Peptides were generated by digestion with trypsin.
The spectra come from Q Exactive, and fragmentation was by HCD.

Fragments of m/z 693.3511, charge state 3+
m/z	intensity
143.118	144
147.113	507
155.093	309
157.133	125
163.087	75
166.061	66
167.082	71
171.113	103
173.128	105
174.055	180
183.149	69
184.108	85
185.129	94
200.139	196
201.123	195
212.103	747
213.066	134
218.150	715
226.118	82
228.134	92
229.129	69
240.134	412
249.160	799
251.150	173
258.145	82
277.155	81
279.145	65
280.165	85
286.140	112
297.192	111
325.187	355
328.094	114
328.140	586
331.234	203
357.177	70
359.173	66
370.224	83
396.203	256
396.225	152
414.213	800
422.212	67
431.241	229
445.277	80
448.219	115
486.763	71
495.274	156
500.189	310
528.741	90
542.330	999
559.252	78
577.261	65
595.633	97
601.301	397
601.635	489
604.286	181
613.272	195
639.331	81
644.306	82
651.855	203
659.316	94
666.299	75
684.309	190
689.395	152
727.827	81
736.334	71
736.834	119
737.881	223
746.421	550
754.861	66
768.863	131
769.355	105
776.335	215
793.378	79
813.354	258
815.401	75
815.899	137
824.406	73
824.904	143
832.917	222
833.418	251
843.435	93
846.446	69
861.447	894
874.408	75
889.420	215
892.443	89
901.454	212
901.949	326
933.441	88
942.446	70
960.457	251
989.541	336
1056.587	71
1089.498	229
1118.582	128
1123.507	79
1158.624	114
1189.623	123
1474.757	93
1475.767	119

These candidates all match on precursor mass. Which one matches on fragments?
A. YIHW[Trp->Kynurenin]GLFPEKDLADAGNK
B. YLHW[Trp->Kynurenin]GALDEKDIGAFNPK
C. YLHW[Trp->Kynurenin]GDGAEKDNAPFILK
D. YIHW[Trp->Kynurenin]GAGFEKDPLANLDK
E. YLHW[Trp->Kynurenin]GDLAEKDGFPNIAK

Answer E: YLHW[Trp->Kynurenin]GDLAEKDGFPNIAK.

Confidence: good, 90%
Fragment assignments:
| m/z | ion |
|---|---|
| 147.113 | y(1) |
| 157.133 | internal-LA-CO |
| 184.108 | internal-PN-CO |
| 185.129 | internal-LA |
| 200.139 | y(2)-H2O |
| 201.123 | y(2)-NH3 |
| 212.103 | internal-PN |
| 218.150 | y(2) |
| 228.134 | internal-NI |
| 240.134 | internal-EK-H2O |
| 249.160 | a(2) |
| 251.150 | internal-LH |
| 258.145 | internal-EK |
| 277.155 | b(2) |
| 286.140 | internal-GDL |
| 325.187 | internal-PNI |
| 328.140 | internal-HW[Trp->Kynurenin] |
| 331.234 | y(3) |
| 357.177 | internal-GDLA |
| 359.173 | internal-FPN |
| 396.203 | b(3)-H2O |
| 396.225 | internal-PNIA |
| 414.213 | b(3) |
| 445.277 | y(4) |
| 448.219 | internal-KDGF |
| 486.763 | y(9)-NH3 2+ |
| 495.274 | y(9) 2+ |
| 500.189 | internal-HW[Trp->Kynurenin]GD |
| 542.330 | y(5) |
| 601.301 | y(16) 3+ |
| 601.635 | y(16) 3+ isotope |
| 604.286 | b(4) |
| 651.855 | y(12) 2+ |
| 689.395 | y(6) |
| 737.881 | y(14) 2+ |
| 746.421 | y(7) |
| 768.863 | b(13) 2+ |
| 776.335 | b(6) |
| 824.406 | y(15)-NH3 2+ |
| 824.904 | y(15)-NH3 2+ isotope |
| 832.917 | y(15) 2+ |
| 833.418 | y(15) 2+ isotope |
| 843.435 | y(8)-H2O |
| 861.447 | y(8) |
| 874.408 | b(15) 2+ |
| 889.420 | b(7) |
| 892.443 | y(16)-H2O 2+ |
| 901.454 | y(16) 2+ |
| 901.949 | y(16) 2+ isotope |
| 942.446 | b(8)-H2O |
| 960.457 | b(8) |
| 989.541 | y(9) |
| 1089.498 | b(9) |
| 1118.582 | y(10) |
| 1189.623 | y(11) |
| 1474.757 | y(14) |
| 1475.767 | y(14) isotope |